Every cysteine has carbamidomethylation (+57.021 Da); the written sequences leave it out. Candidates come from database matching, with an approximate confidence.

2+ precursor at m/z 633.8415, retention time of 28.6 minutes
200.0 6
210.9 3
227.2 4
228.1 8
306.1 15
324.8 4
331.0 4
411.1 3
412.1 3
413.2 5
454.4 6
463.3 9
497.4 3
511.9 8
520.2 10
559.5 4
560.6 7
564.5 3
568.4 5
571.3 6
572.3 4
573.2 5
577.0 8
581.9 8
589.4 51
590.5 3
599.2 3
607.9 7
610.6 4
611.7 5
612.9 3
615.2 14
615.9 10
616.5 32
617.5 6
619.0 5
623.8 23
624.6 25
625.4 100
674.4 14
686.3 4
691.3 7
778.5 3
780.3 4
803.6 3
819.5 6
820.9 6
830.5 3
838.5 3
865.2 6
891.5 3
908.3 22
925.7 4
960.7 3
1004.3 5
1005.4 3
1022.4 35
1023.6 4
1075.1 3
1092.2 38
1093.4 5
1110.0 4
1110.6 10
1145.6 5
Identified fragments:
* 331.0 = y(2)
* 691.3 = y(5)
* 463.3 = y(7)^2
* 520.2 = y(8)^2
* 228.1 = b(2)
* 1092.2 = b(9)
* 674.4 = y(5)-NH3
* 1022.4 = y(8)-NH3
* 210.9 = b(2)-NH3
* 411.1 = b(4)-H2O
* 200.0 = a(2)
* 577.0 = y(4) or y(9)^2
* 908.3 = y(7)-NH3 or a(8)
* 624.6 = p-H2O^2
* 1093.4 = b(9)+i
Peptide call: NLNSFNFVRR 99%
Formula: C56H87N19O15; Monoisotopic mass: 1265.6629 Da; Mass error: +4.4 ppm; Explained intensity: 31%; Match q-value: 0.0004; Taxon: Trichococcus patagoniensis; Residues whose order the peaks leave open: N1-L2, S4-F5, N6-V8

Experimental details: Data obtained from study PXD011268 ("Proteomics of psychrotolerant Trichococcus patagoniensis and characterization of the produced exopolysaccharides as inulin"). The specimen is from Trichococcus patagoniensis. Protein cleavage by trypsin. Instrument used: LTQ Orbitrap. Fragmentation used: CID. Fragments were measured at unit resolution, so match them within 0.5 m/z.